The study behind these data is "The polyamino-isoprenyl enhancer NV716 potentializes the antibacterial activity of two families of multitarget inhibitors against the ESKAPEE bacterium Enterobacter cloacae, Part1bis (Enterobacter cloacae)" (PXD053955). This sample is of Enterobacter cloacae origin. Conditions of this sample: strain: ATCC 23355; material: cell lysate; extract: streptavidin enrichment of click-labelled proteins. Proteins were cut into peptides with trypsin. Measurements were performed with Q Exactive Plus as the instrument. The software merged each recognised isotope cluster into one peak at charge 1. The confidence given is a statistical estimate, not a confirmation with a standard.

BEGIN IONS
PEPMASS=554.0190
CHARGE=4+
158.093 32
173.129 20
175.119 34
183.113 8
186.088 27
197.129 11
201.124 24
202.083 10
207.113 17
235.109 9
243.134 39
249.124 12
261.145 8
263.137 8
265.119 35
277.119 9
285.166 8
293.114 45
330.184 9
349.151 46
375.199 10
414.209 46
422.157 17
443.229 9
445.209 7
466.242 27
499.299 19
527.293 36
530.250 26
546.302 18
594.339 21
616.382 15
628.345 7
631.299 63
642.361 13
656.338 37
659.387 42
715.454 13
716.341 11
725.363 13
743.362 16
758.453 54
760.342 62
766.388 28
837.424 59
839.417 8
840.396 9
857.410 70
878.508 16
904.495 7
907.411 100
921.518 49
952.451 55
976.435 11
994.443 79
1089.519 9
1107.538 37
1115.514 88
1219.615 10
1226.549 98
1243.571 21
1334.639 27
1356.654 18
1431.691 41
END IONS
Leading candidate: RQEIESNLQYDAGDKGAYR
Probability: 99%
Modifications: none | Formula: C93H145N29O34 | Precursor mass error: -1.8 ppm | Bonds covered: 14 of 18 | Precursor neutral mass: 2212.047 Da
Peak labels:
ion	m/z
y1-NH3+	158.093
y1+	175.119
b2+	285.166
b3+	414.209
internal SNLQ	443.229
y4+	466.242
a4+	499.299
b4+	527.293
y5+	594.339
a5+	628.345
b5+	656.338
b6-H2O+	725.363
b6+	743.362
y7+	766.388
y8+	837.424
b7-NH3+	840.396
b7+	857.410
y9+	952.451
y10+	1115.514
y11-NH3+	1226.549
y11+	1243.571
y12+	1356.654